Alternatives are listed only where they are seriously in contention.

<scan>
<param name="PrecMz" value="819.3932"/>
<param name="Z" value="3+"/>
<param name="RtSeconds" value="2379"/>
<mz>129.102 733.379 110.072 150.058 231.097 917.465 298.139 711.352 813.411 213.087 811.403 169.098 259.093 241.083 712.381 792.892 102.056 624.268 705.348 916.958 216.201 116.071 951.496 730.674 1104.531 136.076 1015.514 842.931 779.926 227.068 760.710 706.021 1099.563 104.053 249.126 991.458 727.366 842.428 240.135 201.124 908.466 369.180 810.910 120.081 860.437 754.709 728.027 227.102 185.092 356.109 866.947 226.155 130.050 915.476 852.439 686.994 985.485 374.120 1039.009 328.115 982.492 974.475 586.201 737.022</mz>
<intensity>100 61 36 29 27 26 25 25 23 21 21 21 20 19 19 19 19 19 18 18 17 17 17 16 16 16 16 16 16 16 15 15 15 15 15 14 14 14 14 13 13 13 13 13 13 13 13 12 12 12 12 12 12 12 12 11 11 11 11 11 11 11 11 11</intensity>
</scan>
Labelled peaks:
ion	m/z
immonium H	110.072
y1	150.058
a2	231.097
b15++ iso1	917.465
b2	259.093
b2-H2O	241.083
a1	102.056
b5	624.268
b15++	916.958
b18++	1104.531
immonium Y	136.076
immonium M	104.053
y2	249.126
b8	991.458
b15-NH3++	908.466
b14++	860.437
b3-H2O	356.109
y16++	985.485
b3	374.120
b17++	1039.009
Rank 1: EEDIHPRNPPKYDKIEDMVM
Conf.: high
Precursor mass error: +2.7 ppm
Matched intensity: 31%
Bond coverage: 10 of 19
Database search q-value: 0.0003
Neutral mass: 2455.158 Da

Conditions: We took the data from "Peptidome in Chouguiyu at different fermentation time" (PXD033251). The sample was taken from Siniperca chuatsi. The study profiles the peptidome of Chouguiyu, a traditional fermented mandarin fish, after 0, 4 and 8 days of fermentation, with three samples per time point. It aims to identify ACE inhibitory peptides, their precursor proteins, and the microbes whose proteases may form them. Conditions of this sample: material: fermented fish (Chouguiyu); treatment: spontaneous fermentation; time: 8 days fermentation; extract: peptide extract (0.01 M HCl, ethanol deproteinised). No digest: the peptides were measured without adding a protease. Which instrument and fragmentation? Q Exactive HF and HCD.